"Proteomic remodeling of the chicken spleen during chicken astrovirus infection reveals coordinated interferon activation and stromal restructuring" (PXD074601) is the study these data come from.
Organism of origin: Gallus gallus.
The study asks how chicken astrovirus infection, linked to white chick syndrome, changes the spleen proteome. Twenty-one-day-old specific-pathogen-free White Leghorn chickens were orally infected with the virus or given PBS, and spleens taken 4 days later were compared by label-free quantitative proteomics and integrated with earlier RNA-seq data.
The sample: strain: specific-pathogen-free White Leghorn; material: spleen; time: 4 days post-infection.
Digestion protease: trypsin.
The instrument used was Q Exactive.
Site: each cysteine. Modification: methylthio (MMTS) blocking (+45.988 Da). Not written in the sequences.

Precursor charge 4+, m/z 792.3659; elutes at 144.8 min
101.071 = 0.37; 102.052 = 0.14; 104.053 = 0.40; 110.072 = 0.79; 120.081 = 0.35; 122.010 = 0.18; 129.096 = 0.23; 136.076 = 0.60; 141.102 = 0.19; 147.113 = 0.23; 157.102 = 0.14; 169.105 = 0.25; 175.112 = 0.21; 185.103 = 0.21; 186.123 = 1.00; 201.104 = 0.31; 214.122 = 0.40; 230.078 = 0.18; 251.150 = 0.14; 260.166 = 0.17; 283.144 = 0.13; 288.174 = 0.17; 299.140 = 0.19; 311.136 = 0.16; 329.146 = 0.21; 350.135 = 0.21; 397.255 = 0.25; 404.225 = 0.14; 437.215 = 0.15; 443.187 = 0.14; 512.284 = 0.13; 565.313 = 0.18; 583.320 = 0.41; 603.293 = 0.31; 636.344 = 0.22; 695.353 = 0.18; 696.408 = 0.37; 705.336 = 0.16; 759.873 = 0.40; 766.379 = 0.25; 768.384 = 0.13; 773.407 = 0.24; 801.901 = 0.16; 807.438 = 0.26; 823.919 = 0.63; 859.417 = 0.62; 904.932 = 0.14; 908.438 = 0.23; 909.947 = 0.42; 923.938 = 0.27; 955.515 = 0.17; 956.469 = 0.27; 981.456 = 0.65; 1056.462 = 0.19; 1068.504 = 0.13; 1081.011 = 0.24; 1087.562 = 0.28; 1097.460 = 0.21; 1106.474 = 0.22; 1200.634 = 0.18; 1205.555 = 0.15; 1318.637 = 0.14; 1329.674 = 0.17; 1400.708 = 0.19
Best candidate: YYQHLYSIHLAEQAEDCTMQLADHIK - firm, 99%
Mods: only the fixed ones
Chemical formula: C139H208N36O43S3
Calculated mass: 3165.4358 Da
Mass error: -0.4 ppm
Share of listed intensity explained: 48%
Bonds covered: 15 of 25
Organism: Gallus gallus
Measured neutral mass: 3165.434 Da
Order not fixed by the main ion series: Y1-L5, Y6-I8, Q13-A14, C17-T18, M19-Q20, H24-I25
Marked peaks: imm. Q (101.071), imm. M (104.053), imm. H (110.072), imm. Y (136.076), y1 (147.113), internal HL (251.150), a2 (299.140), y3 (397.255), y7-NH3^2 (404.225), internal LADH (437.215), y4 (512.284), y5-H2O (565.313), y5 (583.320), b9^2 (603.293), b11^2 (695.353), y6 (696.408), b5 (705.336), b12^2 (759.873), y7-NH3 (807.438), b14^2 (859.417), b15^2 (923.938), y8 (955.515), b16^2 (981.456), b8 (1068.504), b18-H2O^2 (1097.460), b18^2 (1106.474), b9 (1205.555), b10 (1318.637)
Likely interfering peptide: NVDNLSQAMAELSNLHAYNLR/3 at m/z 791.72, with b3 (329.146), b4 (443.187), y5 (636.344), y6 (773.407), y9 (1087.562)